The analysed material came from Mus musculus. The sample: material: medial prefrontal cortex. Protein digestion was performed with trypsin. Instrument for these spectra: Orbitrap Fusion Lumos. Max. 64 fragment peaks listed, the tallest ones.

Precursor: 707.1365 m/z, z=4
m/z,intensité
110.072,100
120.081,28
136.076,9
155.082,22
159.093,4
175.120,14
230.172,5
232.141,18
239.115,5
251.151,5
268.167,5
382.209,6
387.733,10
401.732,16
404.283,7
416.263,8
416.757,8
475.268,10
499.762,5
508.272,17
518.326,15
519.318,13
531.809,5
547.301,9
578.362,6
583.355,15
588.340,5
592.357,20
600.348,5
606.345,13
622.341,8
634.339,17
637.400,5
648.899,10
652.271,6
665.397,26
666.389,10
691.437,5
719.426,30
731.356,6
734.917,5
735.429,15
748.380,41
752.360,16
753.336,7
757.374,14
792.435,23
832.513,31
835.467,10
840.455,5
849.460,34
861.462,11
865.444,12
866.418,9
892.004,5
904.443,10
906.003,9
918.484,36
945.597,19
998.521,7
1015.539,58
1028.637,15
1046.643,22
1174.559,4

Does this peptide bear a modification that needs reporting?
Yes. What should be reported: a TMTpro tag on the N-terminus.

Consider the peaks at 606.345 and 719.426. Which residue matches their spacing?
It works out to 113.081, which fits leucine or isoleucine (L/I) (residue mass 113.084).

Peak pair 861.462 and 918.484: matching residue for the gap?
Here the gap is 57.022, a match for glycine (G) with its residue mass of 57.021.

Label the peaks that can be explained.
immonium H 110.072; int. PG 155.082; y1 175.120; int. TH 239.115; int. HI 251.151; int. LPG 268.167; int. NLPG 382.209; b1 404.283; y3 416.263; y9-NH3²⁺ 499.762; y9²⁺ 508.272; b2 519.318; y4 547.301; b8-H2O²⁺ 583.355; b3-H2O 588.340; b8²⁺ 592.357; b3 606.345; y5 634.339; b9²⁺ 648.899; a4 691.437; b4 719.426; y6-NH3 731.356; b11²⁺ 734.917; y6 748.380; b12²⁺ 792.435; b5 832.513; b13-H2O²⁺ 840.455; b13²⁺ 849.460; y7 861.462; b14²⁺ 906.003; y8 918.484; b6 945.597; y9-NH3 998.521; y9 1015.539; b7-H2O 1028.637; b7 1046.643

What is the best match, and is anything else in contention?
(tmtpro)-VDSILLTHIGDDNLPGINSMLQR
Probability: 99%

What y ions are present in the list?
y1, y3, y4, y5, y6, y7, y8 and y9.

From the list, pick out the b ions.
b1, b2, b3, b4, b5, b6, b7, b8, b9, b11, b12, b13 and b14.